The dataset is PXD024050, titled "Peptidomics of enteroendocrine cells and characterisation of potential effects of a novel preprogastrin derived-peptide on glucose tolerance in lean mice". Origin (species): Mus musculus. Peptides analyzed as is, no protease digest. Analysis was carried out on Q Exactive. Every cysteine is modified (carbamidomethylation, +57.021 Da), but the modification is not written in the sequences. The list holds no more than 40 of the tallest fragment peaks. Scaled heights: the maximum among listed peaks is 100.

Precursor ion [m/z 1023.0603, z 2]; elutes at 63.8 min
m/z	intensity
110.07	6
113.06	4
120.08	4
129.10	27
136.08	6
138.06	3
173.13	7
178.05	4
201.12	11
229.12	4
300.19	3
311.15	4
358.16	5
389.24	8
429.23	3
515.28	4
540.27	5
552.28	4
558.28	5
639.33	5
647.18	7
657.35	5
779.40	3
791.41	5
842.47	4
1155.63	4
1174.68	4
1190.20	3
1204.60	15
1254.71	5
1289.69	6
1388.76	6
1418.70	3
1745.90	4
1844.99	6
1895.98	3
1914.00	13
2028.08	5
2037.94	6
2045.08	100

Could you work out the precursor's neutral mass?
2044.106 Da = 2 × (m/z − 1.00728).

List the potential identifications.
TVVEEVVDGKVVSSEVKEI
Est. probability: 90%

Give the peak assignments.
173.13 is a2; 201.12 is b2; 300.19 is b3; 358.16 is int VEE; 389.24 is y3; 429.23 is b4; 540.27 is b5-H2O; 558.28 is b5; 639.33 is b6-H2O; 657.35 is b6; 779.40 is b15²⁺; 791.41 is y7; 1155.63 is b11; 1174.68 is y11; 1254.71 is b12; 1289.69 is y12; 1388.76 is y13; 1745.90 is y16; 1844.99 is y17; 1895.98 is b18-H2O; 1914.00 is b18

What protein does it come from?
Keratin, type I cytoskeletal 20 (Krt20, Q9D312), residues 409 to 427.